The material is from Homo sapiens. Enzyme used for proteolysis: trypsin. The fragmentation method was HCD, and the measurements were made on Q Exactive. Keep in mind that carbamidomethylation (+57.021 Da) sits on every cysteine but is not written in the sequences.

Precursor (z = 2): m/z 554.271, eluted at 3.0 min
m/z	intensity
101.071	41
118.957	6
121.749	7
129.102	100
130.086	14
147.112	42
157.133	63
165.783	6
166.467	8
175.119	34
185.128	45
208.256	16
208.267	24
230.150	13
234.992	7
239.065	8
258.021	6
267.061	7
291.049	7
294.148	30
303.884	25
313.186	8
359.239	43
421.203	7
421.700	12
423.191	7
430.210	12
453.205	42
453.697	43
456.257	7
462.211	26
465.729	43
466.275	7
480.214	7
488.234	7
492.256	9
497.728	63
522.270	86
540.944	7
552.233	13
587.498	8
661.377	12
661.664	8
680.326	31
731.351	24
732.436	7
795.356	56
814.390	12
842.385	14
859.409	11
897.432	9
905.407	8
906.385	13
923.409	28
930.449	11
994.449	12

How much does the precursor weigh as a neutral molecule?
Neutral mass: 1106.527 Da; formula: (m/z − 1.00728) × 2.

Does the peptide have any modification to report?
Yes. What should be reported: oxidation on M8.

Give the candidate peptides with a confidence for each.
LAQDKEEM(+15.99)K [99%]

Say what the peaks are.
101.071: imm(Q), 129.102: y1-H2O, 130.086: y1-NH3, 147.112: y1, 157.133: a2, 185.128: b2, 230.150: y2-CH4SO, 294.148: y2, 313.186: b3, 423.191: y3, 430.210: y7-CH4SO^2, 453.205: y7-H2O^2, 453.697: y7-NH3^2, 462.211: y7^2, 465.729: y8-CH4SO^2, 488.234: y4-CH4SO, 497.728: y8^2, 522.270: precursor-CH4SO^2, 552.233: y4, 680.326: y5, 731.351: y6-CH4SO, 795.356: y6, 814.390: b7, 859.409: y7-CH4SO, 897.432: b8-CH4SO, 905.407: y7-H2O, 906.385: y7-NH3, 923.409: y7, 930.449: y8-CH4SO, 994.449: y8

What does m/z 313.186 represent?
The peak at m/z 313.186 comes from b3, that is, the first 3 residues (LAQ), charge 1+.

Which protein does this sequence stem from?
Golgin subfamily A member 2 (GOLGA2, Q08379), residues 871 to 879.